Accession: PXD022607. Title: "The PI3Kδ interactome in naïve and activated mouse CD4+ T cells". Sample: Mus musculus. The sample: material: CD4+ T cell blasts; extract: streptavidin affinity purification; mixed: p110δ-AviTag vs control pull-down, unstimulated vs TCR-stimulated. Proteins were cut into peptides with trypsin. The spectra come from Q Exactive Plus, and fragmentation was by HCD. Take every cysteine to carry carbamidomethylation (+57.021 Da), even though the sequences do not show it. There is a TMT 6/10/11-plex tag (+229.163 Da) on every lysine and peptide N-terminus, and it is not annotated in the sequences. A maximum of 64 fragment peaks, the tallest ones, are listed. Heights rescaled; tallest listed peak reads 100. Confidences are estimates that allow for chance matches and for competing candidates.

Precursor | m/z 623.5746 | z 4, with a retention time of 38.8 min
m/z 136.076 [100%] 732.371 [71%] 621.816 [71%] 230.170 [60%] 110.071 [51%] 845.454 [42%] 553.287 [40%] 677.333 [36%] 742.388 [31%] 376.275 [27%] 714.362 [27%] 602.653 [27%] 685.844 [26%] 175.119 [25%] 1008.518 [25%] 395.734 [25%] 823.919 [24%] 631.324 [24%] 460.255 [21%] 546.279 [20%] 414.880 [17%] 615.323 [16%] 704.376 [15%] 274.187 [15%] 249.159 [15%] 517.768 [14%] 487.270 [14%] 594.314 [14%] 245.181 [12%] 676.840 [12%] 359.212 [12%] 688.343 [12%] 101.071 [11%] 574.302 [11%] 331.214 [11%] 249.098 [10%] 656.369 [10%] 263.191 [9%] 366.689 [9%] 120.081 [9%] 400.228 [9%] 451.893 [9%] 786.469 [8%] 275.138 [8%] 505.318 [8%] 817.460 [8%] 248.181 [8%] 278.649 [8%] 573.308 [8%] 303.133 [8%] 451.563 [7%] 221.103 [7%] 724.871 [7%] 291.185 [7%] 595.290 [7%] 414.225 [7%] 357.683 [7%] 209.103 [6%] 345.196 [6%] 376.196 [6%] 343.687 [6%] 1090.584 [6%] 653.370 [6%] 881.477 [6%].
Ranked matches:
1. EQSGTIYLQHADEEREK, 99%
Precursor mass error: -2.5 ppm; Bonds covered: 16 of 16; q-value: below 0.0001; Source protein: Nuclear pore glycoprotein p62 (Nup62, Q63850); Taxon: Mus musculus; Order taken from the database: none
Ions assigned:
- Q immonium, 101.071
- H immonium, 110.071
- Y immonium, 136.076
- internal-HA, 209.103
- cleaved tag, 230.170
- y3 2+, 331.214
- b1, 359.212
- y1, 376.275
- y4 2+, 395.734
- y8 3+, 414.880
- y5 2+, 460.255
- b2, 487.270
- y2, 505.318
- y6 2+, 517.768
- y7 2+, 553.287
- b3, 574.302
- y8 2+, 621.816
- b4, 631.324
- y9-H2O 2+, 676.840
- y9-NH3 2+, 677.333
- y9 2+, 685.844
- a5, 704.376
- b5-H2O, 714.362
- b5, 732.371
- y10 2+, 742.388
- a6, 817.460
- y11 2+, 823.919
- b6, 845.454
- b7, 1008.518